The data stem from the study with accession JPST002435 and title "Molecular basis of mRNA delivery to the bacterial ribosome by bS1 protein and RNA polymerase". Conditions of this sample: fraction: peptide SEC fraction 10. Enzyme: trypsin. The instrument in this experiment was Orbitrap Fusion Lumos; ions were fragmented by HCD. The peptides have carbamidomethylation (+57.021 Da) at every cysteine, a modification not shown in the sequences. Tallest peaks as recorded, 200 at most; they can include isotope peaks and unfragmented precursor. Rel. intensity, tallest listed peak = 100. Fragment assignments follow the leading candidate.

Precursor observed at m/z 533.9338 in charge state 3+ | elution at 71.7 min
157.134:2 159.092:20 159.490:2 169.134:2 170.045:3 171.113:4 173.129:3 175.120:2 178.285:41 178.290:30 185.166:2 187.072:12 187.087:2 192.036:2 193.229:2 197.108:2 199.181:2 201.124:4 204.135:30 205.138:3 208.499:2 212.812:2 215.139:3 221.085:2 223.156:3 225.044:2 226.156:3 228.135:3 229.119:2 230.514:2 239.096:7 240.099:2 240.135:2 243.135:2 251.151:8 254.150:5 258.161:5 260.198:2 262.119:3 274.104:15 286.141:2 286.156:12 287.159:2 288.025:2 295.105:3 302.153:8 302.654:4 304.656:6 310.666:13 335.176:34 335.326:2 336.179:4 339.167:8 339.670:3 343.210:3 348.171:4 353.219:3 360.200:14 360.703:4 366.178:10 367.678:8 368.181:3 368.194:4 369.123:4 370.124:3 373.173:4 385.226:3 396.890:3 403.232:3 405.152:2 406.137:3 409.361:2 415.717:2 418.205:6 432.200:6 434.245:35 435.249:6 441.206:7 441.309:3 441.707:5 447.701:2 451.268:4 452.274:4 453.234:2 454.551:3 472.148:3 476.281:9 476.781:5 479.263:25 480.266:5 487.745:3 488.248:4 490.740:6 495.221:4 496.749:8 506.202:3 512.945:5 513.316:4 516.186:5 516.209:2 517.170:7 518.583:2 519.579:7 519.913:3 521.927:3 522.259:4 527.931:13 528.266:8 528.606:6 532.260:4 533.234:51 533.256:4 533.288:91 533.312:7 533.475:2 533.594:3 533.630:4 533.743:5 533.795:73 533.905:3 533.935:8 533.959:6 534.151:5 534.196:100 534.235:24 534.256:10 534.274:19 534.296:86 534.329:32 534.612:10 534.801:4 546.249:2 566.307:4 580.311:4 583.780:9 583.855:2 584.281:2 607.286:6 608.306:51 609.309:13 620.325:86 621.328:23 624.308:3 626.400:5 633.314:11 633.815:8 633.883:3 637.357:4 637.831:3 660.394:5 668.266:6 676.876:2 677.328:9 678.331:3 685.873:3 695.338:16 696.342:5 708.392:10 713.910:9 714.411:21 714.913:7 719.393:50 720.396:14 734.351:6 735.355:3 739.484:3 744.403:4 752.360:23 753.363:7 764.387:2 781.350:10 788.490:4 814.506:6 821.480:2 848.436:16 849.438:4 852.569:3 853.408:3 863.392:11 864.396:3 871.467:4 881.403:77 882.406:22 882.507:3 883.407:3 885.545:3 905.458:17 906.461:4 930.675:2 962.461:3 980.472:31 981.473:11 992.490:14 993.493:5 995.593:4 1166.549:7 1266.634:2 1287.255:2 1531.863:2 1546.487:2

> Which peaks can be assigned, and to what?
204.135 (y2), 335.176 (y3), 434.245 (y4), 620.325 (y5), 310.666 (y5++), 719.393 (y6), 360.200 (y6++), 848.436 (y7), 905.458 (y8), 453.234 (y8++), 992.490 (y9), 496.749 (y9++), 488.248 (y13+++), 251.151 (b2), 366.178 (b3), 479.263 (b4), 240.135 (b4++), 608.306 (b5), 304.656 (b5++), 695.338 (b6), 348.171 (b6++), 752.360 (b7), 881.403 (b8), 441.206 (b8++), 980.472 (b9), 490.740 (b9++), 1166.549 (b10), 583.780 (b10++), 633.314 (b11++), 302.153 (y5-NH3++), 415.717 (y7-H2O++), 487.745 (y9-H2O++), 677.328 (b6-H2O), 339.167 (b6-H2O++), 734.351 (b7-H2O), 367.678 (b7-H2O++), 863.392 (b8-H2O), 432.200 (b8-H2O++), 962.461 (b9-H2O), 624.308 (b11-H2O++), 223.156 (a2), 451.268 (a4), 580.311 (a5), 853.408 (a8), 527.931 (p-H2O+++), 533.935 (p+++), 187.072 (internal GE), 201.124 (internal LD-CO), 215.139 (internal LE-CO), 229.119 (internal LD), 243.135 (internal LE), 258.161 (internal VW-CO), 274.104 (internal ESG), 286.141 (internal GEV), 286.156 (internal VW), 373.173 (internal SGEV), 385.226 (internal VWV), 159.092 (imm(W)), 205.138 (y2 isotope), 287.159 (internal VW isotope), 302.654 (y5-NH3++ isotope), 336.179 (y3 isotope), 339.670 (b6-H2O++ isotope), 360.703 (y6++ isotope), 368.181 (b7-H2O++ isotope), 435.249 (y4 isotope), 441.707 (b8++ isotope), 480.266 (b4 isotope), 528.266 (p-H2O+++ isotope), 584.281 (b10++ isotope), 609.309 (b5 isotope), 621.328 (y5 isotope), 633.815 (b11++ isotope), 678.331 (b6-H2O isotope), 696.342 (b6 isotope), 720.396 (y6 isotope), 735.355 (b7-H2O isotope), 753.363 (b7 isotope), 849.438 (y7 isotope), 864.396 (b8-H2O isotope), 882.406 (b8 isotope), 883.407 (b8 2nd isotope), 906.461 (y8 isotope), 981.473 (b9 isotope), 993.493 (y9 isotope)

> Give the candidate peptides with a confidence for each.
HLDLESGEVWVMGK [99%]